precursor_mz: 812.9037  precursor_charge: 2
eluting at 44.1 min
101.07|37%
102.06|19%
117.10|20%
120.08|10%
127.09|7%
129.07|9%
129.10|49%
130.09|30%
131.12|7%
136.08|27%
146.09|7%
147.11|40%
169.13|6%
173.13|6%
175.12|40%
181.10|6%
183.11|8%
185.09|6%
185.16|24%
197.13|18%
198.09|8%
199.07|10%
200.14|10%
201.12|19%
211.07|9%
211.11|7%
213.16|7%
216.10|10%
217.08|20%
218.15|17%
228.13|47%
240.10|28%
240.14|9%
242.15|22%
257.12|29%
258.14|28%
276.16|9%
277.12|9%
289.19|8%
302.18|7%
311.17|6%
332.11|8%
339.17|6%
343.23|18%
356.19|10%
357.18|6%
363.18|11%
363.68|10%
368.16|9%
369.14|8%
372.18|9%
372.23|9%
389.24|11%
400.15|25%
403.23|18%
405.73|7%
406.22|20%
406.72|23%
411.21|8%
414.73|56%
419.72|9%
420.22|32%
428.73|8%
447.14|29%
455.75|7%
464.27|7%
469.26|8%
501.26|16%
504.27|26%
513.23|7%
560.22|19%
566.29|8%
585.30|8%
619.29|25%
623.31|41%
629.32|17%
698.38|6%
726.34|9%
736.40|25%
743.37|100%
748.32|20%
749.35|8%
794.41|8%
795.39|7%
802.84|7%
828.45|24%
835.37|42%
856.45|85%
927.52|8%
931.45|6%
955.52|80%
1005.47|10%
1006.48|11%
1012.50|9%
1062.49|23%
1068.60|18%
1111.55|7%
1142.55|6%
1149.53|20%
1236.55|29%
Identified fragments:
- y1 +K, 147.11
- y2 +A, 218.15
- y3 +A, 289.19
- y4 +N, 403.23
- y5 +Y, 566.29
- y6 +G, 623.31
- y7 +I, 736.40
- y9 +FE, 1012.50
- b2 +VQ, 228.13
- b3 +Q, 356.19
- y1-H2O, 129.10
- y1-NH3, 130.09
- y2-NH3, 201.12
- b2-NH3, 211.11
- b3-NH3, 339.17
- a2, 200.14
- imm(Q), 101.07
- imm(E), 102.06
- imm(F), 120.08
- imm(Y), 136.08
Top candidate: VQQQEFEIGYNAAK
Confidence in the match: 99%
Formula: C72H109N19O24 | Precursor mass error: +2.2 ppm | Bonds covered: 10 of 13 | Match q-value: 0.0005 | Species: Phaeodactylum tricornutum | Neutral mass: 1623.793 Da | Order taken from the database: V1-Q2, Q4-E5, F6-E7

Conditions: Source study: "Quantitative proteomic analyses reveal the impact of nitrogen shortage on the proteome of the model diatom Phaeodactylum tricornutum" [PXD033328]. The analysed material came from Phaeodactylum tricornutum. Sample details: strain: Pt1 CCMP2561; material: cells; time: 7 days. The protease here was trypsin. Mass spectrometer: Q Exactive HF. Fragmentation method: HCD.